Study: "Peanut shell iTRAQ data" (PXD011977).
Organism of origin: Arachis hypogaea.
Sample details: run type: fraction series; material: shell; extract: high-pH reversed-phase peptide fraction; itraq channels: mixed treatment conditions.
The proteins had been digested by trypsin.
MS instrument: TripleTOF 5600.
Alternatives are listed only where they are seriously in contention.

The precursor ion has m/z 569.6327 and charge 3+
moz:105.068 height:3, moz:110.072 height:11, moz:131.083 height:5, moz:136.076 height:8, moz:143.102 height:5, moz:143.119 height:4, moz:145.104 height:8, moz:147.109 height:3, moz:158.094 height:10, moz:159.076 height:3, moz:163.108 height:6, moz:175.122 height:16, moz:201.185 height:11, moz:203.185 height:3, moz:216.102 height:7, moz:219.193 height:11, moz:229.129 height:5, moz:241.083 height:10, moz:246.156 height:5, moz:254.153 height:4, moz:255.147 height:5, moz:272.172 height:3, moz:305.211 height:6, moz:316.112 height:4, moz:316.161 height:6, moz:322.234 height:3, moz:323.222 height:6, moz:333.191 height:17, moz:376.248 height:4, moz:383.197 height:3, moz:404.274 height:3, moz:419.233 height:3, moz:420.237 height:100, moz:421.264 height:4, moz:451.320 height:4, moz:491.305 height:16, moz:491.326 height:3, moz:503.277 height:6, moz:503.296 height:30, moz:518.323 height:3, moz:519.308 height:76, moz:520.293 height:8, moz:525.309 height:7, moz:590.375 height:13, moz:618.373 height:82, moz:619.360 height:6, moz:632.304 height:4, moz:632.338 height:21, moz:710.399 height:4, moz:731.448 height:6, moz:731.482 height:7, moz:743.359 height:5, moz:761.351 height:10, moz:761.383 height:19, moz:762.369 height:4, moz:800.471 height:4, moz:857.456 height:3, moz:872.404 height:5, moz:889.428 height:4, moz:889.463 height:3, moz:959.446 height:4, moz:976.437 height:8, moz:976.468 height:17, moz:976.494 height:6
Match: (+304.21)-DVVISQEEGISAR
Match probability: 99%
Modifications: an iTRAQ 8-plex tag on the N-terminus
Calculated mass: 1705.9153 Da
Precursor error: -22.9 ppm
Share of listed intensity explained: 69%
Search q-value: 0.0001
From protein: Alpha/beta hydrolase fold-3 domain-containing protein (Ahy_A10g049302, A0A445B6W4)
Residues: 119-131
Measured neutral mass: 1705.876 Da
Assigned peaks: 131.083: int(SA-CO), 158.094: y1-NH3, 159.076: int(SA), 175.122: y1, 229.129: y2-NH3, 246.156: y2, 305.211: tag ion, 316.112: int(EEG), 316.161: y3-NH3, 333.191: y3, 420.237: b1, 491.305: a2, 503.296: y5, 519.308: b2, 590.375: a3, 618.373: b3, 632.338: y6, 731.448: b4, 743.359: y7-H2O, 761.383: y7, 800.471: b5-H2O, 872.404: y8-NH3, 889.428: y8, 959.446: y9-NH3, 976.468: y9